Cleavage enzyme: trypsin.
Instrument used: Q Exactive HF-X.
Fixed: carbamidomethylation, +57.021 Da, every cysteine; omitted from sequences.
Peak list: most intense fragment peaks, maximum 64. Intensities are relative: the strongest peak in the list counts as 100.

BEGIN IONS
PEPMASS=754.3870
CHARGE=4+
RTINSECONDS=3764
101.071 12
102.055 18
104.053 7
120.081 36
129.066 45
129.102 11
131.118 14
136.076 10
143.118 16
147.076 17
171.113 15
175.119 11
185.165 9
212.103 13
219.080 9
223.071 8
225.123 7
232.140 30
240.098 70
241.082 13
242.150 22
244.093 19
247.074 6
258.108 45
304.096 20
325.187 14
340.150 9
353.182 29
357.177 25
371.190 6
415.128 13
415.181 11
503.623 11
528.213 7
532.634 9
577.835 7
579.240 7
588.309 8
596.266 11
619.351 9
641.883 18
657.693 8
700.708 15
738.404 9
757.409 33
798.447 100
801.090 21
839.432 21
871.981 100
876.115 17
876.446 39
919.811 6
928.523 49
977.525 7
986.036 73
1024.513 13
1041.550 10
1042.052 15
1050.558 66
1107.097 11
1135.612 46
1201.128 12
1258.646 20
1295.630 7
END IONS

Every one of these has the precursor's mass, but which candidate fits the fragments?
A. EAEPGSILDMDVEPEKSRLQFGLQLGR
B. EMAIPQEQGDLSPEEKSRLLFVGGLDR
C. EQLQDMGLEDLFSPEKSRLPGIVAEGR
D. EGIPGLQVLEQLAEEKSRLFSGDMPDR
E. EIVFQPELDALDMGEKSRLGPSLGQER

The peptide is EQLQDMGLEDLFSPEKSRLPGIVAEGR (C).

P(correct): 98%
Fragment assignments: 101.071 = imm Q | 102.055 = a1 | 104.053 = imm M | 120.081 = imm F | 143.118 = internal GL-CO | 171.113 = internal GL | 175.119 = y1 | 219.080 = internal DM-CO | 232.140 = y2 | 240.098 = b2-H2O | 241.082 = b2-NH3 | 242.150 = internal QL | 244.093 = internal QD | 247.074 = internal DM | 258.108 = b2 | 304.096 = internal DMG | 353.182 = b3-H2O | 357.177 = internal LQD | 371.190 = b3 | 415.181 = internal GLED | 503.623 = y14^3+ | 532.634 = y15^3+ | 577.835 = y11^2+ | 596.266 = b5-H2O | 619.351 = y17^3+ | 641.883 = y12^2+ | 657.693 = y18^3+ | 700.708 = y19^3+ | 738.404 = y20^3+ | 757.409 = y21^3+ | 798.447 = y8 | 801.090 = y22^3+ | 839.432 = y23^3+ | 871.981 = y16^2+ | 919.811 = y25^3+ | 928.523 = y17^2+ | 977.525 = y18-NH3^2+ | 986.036 = y18^2+ | 1041.550 = y19-H2O^2+ | 1042.052 = y19-NH3^2+ | 1050.558 = y19^2+ | 1107.097 = y20^2+ | 1135.612 = y21^2+ | 1201.128 = y22^2+ | 1258.646 = y23^2+